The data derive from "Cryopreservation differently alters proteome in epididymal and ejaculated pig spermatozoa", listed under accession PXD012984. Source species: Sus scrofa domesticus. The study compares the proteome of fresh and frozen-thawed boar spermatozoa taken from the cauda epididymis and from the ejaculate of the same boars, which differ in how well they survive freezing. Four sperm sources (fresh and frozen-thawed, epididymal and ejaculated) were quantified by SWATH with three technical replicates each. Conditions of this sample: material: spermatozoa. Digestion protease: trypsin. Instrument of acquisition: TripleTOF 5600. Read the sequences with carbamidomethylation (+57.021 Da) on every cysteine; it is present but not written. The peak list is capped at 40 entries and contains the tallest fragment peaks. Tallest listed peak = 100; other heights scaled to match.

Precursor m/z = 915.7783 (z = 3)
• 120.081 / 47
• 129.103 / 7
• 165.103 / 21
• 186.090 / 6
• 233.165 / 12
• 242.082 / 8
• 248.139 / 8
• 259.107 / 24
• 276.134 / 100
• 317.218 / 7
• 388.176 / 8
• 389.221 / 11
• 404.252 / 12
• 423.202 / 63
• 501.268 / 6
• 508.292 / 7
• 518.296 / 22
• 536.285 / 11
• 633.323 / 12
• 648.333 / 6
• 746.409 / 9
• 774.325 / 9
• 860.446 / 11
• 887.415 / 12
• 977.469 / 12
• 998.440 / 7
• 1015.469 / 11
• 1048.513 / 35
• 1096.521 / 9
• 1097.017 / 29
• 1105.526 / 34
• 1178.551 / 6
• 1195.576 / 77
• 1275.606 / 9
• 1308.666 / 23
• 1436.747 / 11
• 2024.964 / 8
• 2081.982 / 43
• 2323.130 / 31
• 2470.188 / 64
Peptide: FQFIQGAEESGDKIFMGNLDNSGLK (99%)
Elemental formula: C121H185N31O40S | Mass error: +0.5 ppm | Matched intensity: 87%
Assignments:
- 120.081: imm(F)
- 129.103: y1-H2O
- 248.139: a2
- 259.107: b2-NH3
- 276.134: b2
- 317.218: y3
- 389.221: internal QFI
- 404.252: y4
- 423.202: b3
- 501.268: y5-NH3
- 508.292: a4
- 518.296: y5
- 536.285: b4
- 633.323: y6
- 746.409: y7
- 860.446: y8
- 977.469: y18++
- 1048.513: y10
- 1096.521: y21-H2O++
- 1097.017: y21-NH3++
- 1105.526: y21++
- 1178.551: y11-NH3
- 1195.576: y11
- 1308.666: y12
- 1436.747: y13
- 2024.964: y19
- 2081.982: y20
- 2323.130: y22
- 2470.188: y23